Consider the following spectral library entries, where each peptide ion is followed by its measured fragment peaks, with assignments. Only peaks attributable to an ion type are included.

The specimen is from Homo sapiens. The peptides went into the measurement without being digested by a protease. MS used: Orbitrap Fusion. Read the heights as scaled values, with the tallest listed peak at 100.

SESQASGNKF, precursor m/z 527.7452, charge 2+
101.070 10 immonium Q
102.055 6 immonium E
120.081 13 immonium F
159.077 5 internal-AS
166.086 10 y1
189.087 100 a2
198.088 9 internal-SQ-H2O
199.072 14 b2-H2O
216.098 43 internal-SQ
217.082 74 b2
243.146 7 internal-NK
259.104 8 internal-SGN
286.104 7 b3-H2O
287.135 13 internal-SQA
294.182 25 y2
304.115 7 b3
330.142 8 internal-ASGN
387.199 6 internal-SGNK
408.226 9 y3
414.163 5 b4-H2O
448.220 6 y4-NH3
465.247 15 y4
535.252 18 y5-NH3
552.279 44 y5
605.307 7 y6-H2O
606.291 19 y6-NH3
623.315 79 y6
733.365 6 y7-H2O
734.347 25 y7-NH3
751.375 7 y7
820.395 7 y8-H2O
821.380 16 y8-NH3
838.405 91 y8
Match confidence: high, 99%

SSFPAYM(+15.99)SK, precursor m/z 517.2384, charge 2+
120.081 80 immonium F
129.103 10 y1-H2O
136.076 3 immonium Y
141.102 4 internal-PA-CO
147.076 6 a2
147.113 3 y1
157.061 4 b2-H2O
169.097 8 internal-PA
175.072 5 b2
234.145 5 y2
304.130 6 b3-H2O
311.107 3 internal-YM(+15.99)
317.183 6 y3-CH4SO
332.161 7 internal-SFP
381.181 8 y3
479.196 7 internal-PAYM(+15.99)
480.246 14 y4-CH4SO
544.244 17 y4
551.284 12 y5-CH4SO
566.229 1 internal-PAYM(+15.99)S
615.281 29 y5
648.336 67 y6-CH4SO
712.334 100 y6
795.410 5 y7-CH4SO
859.405 5 y7
Match confidence: high, 99%

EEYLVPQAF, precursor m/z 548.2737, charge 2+
101.070 14 immonium Q
120.081 63 immonium F
136.076 67 immonium Y
166.086 67 y1
226.119 100 internal-PQ
231.098 13 a2
237.124 21 y2
241.082 12 b2-H2O
249.160 10 internal-YL-CO
259.093 53 b2
277.155 18 internal-YL
293.114 7 internal-EY
297.156 45 internal-PQA
347.172 6 y3-H2O
404.146 53 b3-H2O
422.157 66 b3
445.210 18 y4-NH3
462.236 32 y4
517.230 19 b4-H2O
535.241 31 b4
634.309 16 b5
Match confidence: high, 99%